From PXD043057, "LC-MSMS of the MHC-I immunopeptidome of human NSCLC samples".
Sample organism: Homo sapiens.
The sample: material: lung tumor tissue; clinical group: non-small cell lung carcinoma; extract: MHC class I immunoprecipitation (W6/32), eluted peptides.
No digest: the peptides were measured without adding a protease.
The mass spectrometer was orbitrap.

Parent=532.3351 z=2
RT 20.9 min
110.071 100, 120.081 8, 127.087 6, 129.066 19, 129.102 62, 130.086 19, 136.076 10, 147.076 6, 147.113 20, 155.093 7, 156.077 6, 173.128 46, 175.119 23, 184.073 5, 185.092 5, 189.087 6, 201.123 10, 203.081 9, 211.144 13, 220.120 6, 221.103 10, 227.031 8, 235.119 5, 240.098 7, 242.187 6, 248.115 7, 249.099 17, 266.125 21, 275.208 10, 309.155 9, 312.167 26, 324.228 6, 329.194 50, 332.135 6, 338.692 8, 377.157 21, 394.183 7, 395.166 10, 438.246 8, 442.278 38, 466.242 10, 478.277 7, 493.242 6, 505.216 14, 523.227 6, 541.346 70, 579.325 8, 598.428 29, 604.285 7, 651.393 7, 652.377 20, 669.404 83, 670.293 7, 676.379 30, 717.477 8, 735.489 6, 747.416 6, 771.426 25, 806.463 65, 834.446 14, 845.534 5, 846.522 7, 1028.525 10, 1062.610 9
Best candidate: SIQHPLIKK, probability 99%
Mods: none
Chemical formula: C49H86N14O12
Theoretical neutral mass: 1062.6550 Da
Error: +0.6 ppm
Bond coverage: 6 of 8
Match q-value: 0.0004
From protein: Sacsin (SACS, Q9NZJ4)
Residues: 858-866
Organism: Homo sapiens
Precursor neutral mass: 1062.656 Da
Stretches of unproven order: S1-I2, P5-L6
Identified fragments: H immonium 110.071, y1-18 129.102, y1-17 130.086, y1 147.113, a2 173.128, b2 201.123, y2 275.208, int. PLI 324.228, b6^2 338.692, a4 438.246, b4 466.242, y5 598.428, b6 676.379, y6 735.489, y7-17 846.522